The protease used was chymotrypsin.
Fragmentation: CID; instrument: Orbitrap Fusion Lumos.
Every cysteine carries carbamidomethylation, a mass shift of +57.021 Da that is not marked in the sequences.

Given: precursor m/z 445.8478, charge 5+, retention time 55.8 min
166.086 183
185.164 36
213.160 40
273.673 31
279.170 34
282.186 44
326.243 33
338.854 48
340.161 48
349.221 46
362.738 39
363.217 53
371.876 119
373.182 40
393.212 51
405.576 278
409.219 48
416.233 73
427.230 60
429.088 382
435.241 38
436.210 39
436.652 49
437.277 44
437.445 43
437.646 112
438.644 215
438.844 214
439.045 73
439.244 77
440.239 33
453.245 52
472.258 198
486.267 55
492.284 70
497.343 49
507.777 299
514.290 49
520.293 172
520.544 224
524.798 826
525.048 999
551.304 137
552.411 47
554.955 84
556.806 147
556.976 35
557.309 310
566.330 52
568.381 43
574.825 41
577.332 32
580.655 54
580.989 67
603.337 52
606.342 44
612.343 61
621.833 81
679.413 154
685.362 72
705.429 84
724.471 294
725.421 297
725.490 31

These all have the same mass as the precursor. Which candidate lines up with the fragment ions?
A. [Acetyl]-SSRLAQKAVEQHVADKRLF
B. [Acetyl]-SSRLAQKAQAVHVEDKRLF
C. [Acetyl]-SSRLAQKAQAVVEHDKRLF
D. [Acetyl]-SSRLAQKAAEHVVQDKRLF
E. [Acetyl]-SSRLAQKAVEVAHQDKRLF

Selected: E, [Acetyl]-SSRLAQKAVEVAHQDKRLF.

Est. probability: 99%
Fragment ions: y1 at 166.09; y4-NH3++ at 273.67; y2 at 279.17; y4++ at 282.19; y8+++ at 338.85; y9+++ at 371.88; b3 at 373.18; y7++ at 472.26; b4 at 486.27; b9++ at 492.28; y8++ at 507.78; y13+++ at 514.29; b15+++ at 554.96; b10++ at 556.81; y14+++ at 556.98; y15+++ at 580.66; y15+++ isotope at 580.99; b11++ at 606.34; y10++ at 621.83; b6 at 685.36